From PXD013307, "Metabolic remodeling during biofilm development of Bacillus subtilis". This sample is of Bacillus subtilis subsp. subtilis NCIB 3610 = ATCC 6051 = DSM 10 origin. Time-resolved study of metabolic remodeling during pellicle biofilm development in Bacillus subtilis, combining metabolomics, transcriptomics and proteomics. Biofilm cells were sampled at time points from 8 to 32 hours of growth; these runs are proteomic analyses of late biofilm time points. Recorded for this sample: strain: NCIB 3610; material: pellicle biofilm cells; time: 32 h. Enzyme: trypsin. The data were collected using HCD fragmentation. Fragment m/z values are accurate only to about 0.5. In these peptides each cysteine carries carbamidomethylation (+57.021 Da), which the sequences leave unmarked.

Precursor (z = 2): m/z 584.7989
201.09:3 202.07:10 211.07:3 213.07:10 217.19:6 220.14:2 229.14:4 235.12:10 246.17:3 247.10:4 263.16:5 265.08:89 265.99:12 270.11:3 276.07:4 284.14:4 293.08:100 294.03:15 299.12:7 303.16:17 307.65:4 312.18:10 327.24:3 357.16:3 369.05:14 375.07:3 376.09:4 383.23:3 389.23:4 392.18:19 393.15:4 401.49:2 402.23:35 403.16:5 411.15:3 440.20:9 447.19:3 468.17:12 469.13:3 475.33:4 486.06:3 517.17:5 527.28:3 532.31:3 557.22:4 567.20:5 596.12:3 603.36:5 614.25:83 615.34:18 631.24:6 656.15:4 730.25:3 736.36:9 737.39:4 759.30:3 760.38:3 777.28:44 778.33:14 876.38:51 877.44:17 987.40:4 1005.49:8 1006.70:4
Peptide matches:
- YEVYPDVGVK	99%
PTMs: none
Monoisotopic mass: 1167.5812 Da
Error: +1.8 ppm
Bonds covered: 8 of 9
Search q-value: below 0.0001
Organism: Bacillus subtilis
Precursor neutral mass: 1167.583 Da
Explained peaks: y2-NH3 229.14, y2 246.17, a2 265.08, b2 293.08, y3 303.16, y6++ 307.65, y7++ 389.23, b3 392.18, b3 iso1 393.15, y4 402.23, y4 iso1 403.16, y5 517.17, a4 527.28, y6 614.25, y6 iso1 615.34, y7-H2O 759.30, y7-NH3 760.38, y7 777.28, y7 iso1 778.33, y8 876.38, y8 iso1 877.44, y9-H2O 987.40, y9 1005.49